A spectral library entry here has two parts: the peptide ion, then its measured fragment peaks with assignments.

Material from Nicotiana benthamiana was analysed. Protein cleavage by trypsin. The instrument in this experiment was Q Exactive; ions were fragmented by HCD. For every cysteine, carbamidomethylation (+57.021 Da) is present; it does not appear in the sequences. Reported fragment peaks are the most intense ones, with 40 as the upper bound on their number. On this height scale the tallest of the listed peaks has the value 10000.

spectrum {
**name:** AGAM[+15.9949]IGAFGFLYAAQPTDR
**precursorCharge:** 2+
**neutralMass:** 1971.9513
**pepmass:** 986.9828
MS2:
- 175.119  2316 (y1)
- 200.103  2202 (b3)
- 230.078  584
- 255.145  1107
- 276.102  1081 (int(GAM[+15.9949]))
- 283.141  739 (b4-CH4SO)
- 347.138  4370 (b4)
- 389.186  760 (int(GAM[+15.9949]I))
- 393.140  583
- 396.224  1229 (b5-CH4SO)
- 415.229  1071
- 432.227  2520 (a5)
- 453.246  878 (b6-CH4SO)
- 460.221  1016 (b5)
- 488.247  6138 (y4)
- 517.242  761 (b6)
- 524.281  1157 (b7-CH4SO)
- 588.280  1100 (b7)
- 616.309  1484 (y5)
- 671.353  682 (b8-CH4SO)
- 687.343  1964 (y6)
- 735.356  759 (b8)
- 758.379  3059 (y7)
- 828.483  2620
- 921.442  4023 (y8)
- 927.538  769
- 935.458  735
- 939.444  620 (b10)
- 996.520  731
- 1034.525  3352 (y9)
- 1040.641  926
- 1181.594  2125 (y10)
- 1238.617  8848 (y11)
- 1286.619  819 (b13)
- 1345.634  836
- 1385.688  7393 (y12)
- 1456.723  2844 (y13)
- 1486.766  1101
- 1513.742  10000 (y14)
- 1626.833  2844 (y15)
}
Probability: 0.99